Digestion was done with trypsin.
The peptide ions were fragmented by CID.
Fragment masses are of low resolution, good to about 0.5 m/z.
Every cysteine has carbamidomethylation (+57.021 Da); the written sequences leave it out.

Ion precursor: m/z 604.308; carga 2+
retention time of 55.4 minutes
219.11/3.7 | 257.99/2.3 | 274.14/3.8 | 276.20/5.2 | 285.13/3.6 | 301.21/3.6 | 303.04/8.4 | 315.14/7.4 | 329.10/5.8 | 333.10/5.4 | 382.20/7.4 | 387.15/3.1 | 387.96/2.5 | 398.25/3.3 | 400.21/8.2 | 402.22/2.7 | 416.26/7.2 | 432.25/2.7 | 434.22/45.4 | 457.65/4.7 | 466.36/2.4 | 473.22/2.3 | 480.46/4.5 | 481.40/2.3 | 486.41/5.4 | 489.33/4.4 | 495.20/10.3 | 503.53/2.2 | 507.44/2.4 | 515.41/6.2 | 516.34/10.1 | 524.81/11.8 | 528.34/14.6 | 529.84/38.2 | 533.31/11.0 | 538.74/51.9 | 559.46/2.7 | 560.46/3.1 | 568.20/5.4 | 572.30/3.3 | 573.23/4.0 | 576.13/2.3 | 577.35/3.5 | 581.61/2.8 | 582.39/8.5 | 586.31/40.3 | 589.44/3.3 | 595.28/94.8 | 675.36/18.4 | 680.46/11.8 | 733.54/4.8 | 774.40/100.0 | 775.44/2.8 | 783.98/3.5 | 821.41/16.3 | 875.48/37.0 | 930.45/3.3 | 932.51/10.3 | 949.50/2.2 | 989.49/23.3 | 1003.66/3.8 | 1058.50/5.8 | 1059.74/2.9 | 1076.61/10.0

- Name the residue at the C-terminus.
  The residue is leucine or isoleucine (L/I).

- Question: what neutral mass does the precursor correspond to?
  1206.601 Da, which is the difference m/z − 1.00728 multiplied by 2.

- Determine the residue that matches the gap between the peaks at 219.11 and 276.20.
  The spacing comes out at 57.09. That corresponds to glycine (G), residue mass 57.02.

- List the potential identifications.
  RADGQFVTGGSI
Reliability: 99%

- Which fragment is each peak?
  y2 219.11, y3 276.20, y4 333.10, b4-H2O 382.20, b4 400.21, y5-H2O 416.26, y5 434.22, b10^2 495.20, y6-H2O 515.41, b5 528.34, y6 533.31, b11^2 538.74, precursor-H2O^2 595.28, b6 675.36, y7 680.46, b7 774.40, b7 M+1 775.44, b8 875.48, b9 932.51, b10 989.49, b11-H2O 1058.50, b11 1076.61

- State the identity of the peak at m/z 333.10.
  The peak at m/z 333.10 belongs to y4, i.e. the last 4 residues (GGSI), charge 1+.

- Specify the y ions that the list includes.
  y2, y3, y4, y5, y6 and y7.